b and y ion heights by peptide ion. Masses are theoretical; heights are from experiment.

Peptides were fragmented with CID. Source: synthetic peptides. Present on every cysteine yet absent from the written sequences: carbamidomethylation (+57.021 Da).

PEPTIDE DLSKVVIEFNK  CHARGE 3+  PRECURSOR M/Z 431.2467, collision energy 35
755.466,20(b7) 749.419,10(y6) 650.351,110(y5) 642.382,130(b6) 543.314,40(b5) 537.267,250(y4)
532.311,999(y9++) 516.292,10(b9++) 488.795,30(y8++) 444.245,10(b4) 442.758,20(b8++) 424.747,20(y7++)
408.224,140(y3) 378.237,70(b7++) 375.213,30(y6++) 325.679,160(y5++) 321.695,40(b6++) 316.150,20(b3)
269.137,20(y4++) 261.156,10(y2) 229.118,200(b2) 147.113,20(y1)

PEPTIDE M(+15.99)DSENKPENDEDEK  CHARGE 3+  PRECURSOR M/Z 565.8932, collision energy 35
975.390,135(y8) 947.378,19(b8) 774.818,327(y13++) 749.295,58(y6) 721.282,58(b6) 717.305,999(y12++)
710.762,577(b12++) 673.789,269(y11++) 653.249,58(b11++) 635.252,58(y5) 609.268,327(y10++) 593.187,38(b5)
552.246,230(y9++) 531.214,96(b9++) 520.225,58(y4) 488.199,365(y8++) 479.144,154(b4) 391.182,38(y3)
375.151,19(y6++) 350.102,58(b3) 276.155,365(y2) 263.070,230(b2)

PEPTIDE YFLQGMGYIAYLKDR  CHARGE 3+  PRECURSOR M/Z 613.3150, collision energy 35
837.937,70(y14++) 765.425,150(y6) 764.403,999(y13++) 707.861,280(y12++) 643.832,200(y11++) 552.282,30(b4)
549.801,40(y9++) 424.223,40(b3) 311.139,140(b2)

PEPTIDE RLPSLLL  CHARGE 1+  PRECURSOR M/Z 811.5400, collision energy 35
680.445,999(b6) 655.439,120(y6) 567.361,390(b5) 542.355,200(y5) 454.277,130(b4) 270.192,120(b2)
245.186,10(y2)

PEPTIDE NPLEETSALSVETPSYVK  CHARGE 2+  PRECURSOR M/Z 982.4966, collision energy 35
1817.880,80(b17) 1752.890,20(y16) 1718.812,30(b16) 1639.806,170(y15) 1555.749,10(b15) 1510.764,220(y14)
1381.721,280(y13) 1371.664,300(b13) 1280.673,330(y12) 1270.616,260(b12) 1193.641,529(y11) 1141.573,170(b11)
1122.604,559(y10) 1042.505,200(b10) 1009.520,999(y9) 955.473,539(b9) 925.475,220(y17++) 922.488,529(y8)
876.949,80(y16++) 842.389,230(b8) 823.420,659(y7) 820.407,10(y15++) 771.352,60(b7) 755.885,50(y14++)
694.377,450(y6) 691.364,30(y13++) 684.320,110(b6) 640.840,20(y12++) 597.324,10(y11++) 593.329,519(y5)
583.272,110(b5) 505.264,10(y9++) 496.277,10(y4) 454.230,50(b4) 409.245,40(y3) 325.187,20(b3)